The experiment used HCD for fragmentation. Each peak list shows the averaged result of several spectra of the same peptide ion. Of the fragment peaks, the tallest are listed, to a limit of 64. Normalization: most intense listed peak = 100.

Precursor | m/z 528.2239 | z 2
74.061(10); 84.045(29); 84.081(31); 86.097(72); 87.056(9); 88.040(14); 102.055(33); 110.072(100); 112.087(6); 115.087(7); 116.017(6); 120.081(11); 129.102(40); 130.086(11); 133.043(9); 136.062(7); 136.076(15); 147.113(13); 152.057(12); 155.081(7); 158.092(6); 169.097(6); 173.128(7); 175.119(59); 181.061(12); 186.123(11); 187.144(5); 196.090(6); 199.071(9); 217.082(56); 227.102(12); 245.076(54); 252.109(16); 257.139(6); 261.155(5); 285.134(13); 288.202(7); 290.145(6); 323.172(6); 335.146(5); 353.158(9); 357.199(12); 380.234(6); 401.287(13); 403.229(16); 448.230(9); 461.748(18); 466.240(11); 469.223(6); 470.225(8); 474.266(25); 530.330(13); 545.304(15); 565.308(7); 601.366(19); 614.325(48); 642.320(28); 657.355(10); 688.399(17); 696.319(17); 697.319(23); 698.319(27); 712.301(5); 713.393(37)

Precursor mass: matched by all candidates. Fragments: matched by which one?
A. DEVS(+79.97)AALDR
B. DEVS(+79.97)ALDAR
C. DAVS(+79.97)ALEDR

DEVS(+79.97)AALDR, choice A. Matching b and y ions: 7 for A, 5 for B and 2 for C.

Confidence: secure, 99%
Peak annotations: 86.097 -> Imm-L/I, 175.119 -> y(1), 217.082 -> a(2), 245.076 -> b(2), 614.325 -> y(6)-H3PO4, 713.393 -> y(7)-H3PO4, 102.055 -> Imm-E, 84.045 -> Imm-E-H2O, 474.266 -> y(4), 403.229 -> y(3), 545.304 -> y(5), 88.040 -> a(1), 357.199 -> y(7)-H3PO4^2+, 112.087 -> Imm-R-NH3, 158.092 -> y(1)-NH3, 290.145 -> y(2), 712.301 -> y(6)